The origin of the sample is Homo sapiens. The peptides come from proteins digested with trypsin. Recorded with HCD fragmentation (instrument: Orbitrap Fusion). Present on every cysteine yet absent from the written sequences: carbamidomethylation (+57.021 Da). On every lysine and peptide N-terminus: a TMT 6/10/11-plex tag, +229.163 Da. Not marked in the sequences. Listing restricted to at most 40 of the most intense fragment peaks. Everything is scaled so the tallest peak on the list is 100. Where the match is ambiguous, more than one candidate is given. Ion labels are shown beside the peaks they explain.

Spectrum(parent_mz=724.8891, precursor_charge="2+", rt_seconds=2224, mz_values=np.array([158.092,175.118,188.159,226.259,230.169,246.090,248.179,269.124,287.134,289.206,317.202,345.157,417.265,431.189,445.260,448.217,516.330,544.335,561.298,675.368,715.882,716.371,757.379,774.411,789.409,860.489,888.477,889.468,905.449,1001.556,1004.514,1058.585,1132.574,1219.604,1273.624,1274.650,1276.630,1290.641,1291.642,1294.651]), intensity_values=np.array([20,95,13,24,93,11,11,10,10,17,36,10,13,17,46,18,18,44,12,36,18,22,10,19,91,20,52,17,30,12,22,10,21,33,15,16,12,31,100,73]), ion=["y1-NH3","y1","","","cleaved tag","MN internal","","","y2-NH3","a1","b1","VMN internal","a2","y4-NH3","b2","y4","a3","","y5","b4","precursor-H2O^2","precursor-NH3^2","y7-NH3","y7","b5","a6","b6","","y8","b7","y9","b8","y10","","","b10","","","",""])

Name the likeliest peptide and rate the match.
SQVMNVIGSER
Chance of being right: 0.99